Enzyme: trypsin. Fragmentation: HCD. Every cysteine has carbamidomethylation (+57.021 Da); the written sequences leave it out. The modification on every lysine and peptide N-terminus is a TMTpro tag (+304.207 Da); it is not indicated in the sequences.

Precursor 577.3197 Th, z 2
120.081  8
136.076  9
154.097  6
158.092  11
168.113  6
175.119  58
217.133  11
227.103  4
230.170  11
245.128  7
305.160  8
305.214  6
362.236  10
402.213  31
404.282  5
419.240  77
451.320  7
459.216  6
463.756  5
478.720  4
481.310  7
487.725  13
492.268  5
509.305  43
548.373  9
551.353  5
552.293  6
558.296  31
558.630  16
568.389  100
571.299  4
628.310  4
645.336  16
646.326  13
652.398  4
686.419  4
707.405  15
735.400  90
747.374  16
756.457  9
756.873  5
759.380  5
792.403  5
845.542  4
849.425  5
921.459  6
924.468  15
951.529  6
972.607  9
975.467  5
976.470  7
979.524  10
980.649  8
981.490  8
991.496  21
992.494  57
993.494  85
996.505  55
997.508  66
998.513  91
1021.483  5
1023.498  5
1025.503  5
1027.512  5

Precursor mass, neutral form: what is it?
Neutral mass: 1152.625 Da; formula: (m/z − 1.00728) × 2.

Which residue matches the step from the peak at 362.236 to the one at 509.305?
The residue mass of phenylalanine (F) is 147.068, which matches the gap of 147.069.

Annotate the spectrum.
175.119 (y(1)+) | 419.240 (y(3)+) | 645.336 (y(5)+) | 792.403 (y(6)+) | 362.236 (b(1)+) | 509.305 (b(2)+) | 735.400 (b(4)+) | 979.524 (b(6)+) | 158.092 (y(1)-NH3+) | 305.160 (y(2)-NH3+) | 402.213 (y(3)-NH3+) | 628.310 (y(5)-NH3+) | 481.310 (a(2)+) | 707.405 (a(4)+) | 951.529 (a(6)+) | 120.081 (F immonium) | 305.214 (cleaved tag)

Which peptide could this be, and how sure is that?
{"GFPEPFR": 0.85, "something else": 0.15}

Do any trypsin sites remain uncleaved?
There are none.